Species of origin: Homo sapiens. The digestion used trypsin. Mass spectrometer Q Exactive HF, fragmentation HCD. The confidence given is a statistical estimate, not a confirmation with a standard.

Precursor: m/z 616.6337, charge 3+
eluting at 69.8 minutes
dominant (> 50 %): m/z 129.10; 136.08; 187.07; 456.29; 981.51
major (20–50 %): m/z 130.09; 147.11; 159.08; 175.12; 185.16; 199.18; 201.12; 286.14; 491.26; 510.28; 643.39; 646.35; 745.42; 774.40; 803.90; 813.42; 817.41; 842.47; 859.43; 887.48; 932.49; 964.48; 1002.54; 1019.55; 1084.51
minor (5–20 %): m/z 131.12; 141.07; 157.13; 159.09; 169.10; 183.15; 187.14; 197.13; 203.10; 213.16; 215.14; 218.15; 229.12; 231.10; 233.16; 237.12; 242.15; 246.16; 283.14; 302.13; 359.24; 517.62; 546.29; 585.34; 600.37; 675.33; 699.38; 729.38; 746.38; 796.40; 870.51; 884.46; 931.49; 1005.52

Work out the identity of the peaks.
[(175.12, "y1+ +R"), (246.16, "y2+ +A"), (359.24, "y3+ +I"), (456.29, "y4+ +P"), (585.34, "y5+ +E"), (699.38, "y6+ +N"), (813.42, "y7+ +N"), (884.46, "y8+ +A"), (981.51, "y9+ +P"), (491.26, "y9++"), (1084.51, "y10+ +C"), (187.07, "b2+ +GE"), (286.14, "b3+ +V"), (796.40, "y7-NH3+"), (964.48, "y9-NH3+"), (746.38, "b7-H2O+"), (159.08, "a2+"), (283.14, "internal PAN"), (136.08, "Y immonium")]

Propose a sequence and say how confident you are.
GEVITTYCPANNEPIAR - 0.99

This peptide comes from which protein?
Alpha-aminoadipic semialdehyde dehydrogenase (ALDH7A1, P49419), residues 63 to 79.

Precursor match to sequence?
m/z calculated: 616.6367. Resulting error: -4.9 ppm.

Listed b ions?
b2 and b3.

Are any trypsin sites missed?
No site was missed.